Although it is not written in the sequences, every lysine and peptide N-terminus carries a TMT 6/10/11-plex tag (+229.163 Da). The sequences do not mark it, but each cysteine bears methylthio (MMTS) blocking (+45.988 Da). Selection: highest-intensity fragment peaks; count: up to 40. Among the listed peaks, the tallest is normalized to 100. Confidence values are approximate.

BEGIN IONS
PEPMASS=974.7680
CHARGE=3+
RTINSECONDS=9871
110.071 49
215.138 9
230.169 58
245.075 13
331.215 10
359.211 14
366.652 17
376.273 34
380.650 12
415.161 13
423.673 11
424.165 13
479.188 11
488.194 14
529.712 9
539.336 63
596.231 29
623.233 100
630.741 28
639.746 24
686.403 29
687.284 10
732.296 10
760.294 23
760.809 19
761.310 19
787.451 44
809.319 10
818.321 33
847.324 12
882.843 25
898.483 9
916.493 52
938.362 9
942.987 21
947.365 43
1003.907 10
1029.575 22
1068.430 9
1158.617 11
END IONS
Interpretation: ECDHSQTDSLEDEEIETFYK (99%)
Formula: C118[13C]8H190N26[15N]2O47S2
Protein match: 1-phosphatidylinositol 4,5-bisphosphate phosphodiesterase delta-1 (Plcd1, P10688)
Peak annotations: b3 623.233; y2 539.336; intact tag 230.169; y5 916.493; immonium H 110.071; y4 787.451; b14 2+ 947.365; y1 376.273; b12 2+ 818.321; y3 686.403; b8 2+ 596.231; b9-H2O 2+ 630.741; b13 2+ 882.843; b9 2+ 639.746; b4 760.294; y6 1029.575; b11 2+ isotope 761.310; b11 2+ 760.809; b1 359.211; b6 2+ 488.194; internal ED 245.075; b5 2+ 424.165; b5-H2O 2+ 415.161; b4 2+ 380.650; b5 847.324; y7 1158.617; b6-H2O 2+ 479.188; b10-H2O 2+ 687.284; b12-H2O 2+ 809.319; a4 732.296; a1 331.215; b15 2+ 1003.907; b14-H2O 2+ 938.362; y5-H2O 898.483; b7-H2O 2+ 529.712; b16 2+ 1068.430

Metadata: The study's record names Mus musculus and Rattus norvegicus. The sample was digested using trypsin. The instrument in this experiment was Q Exactive HF.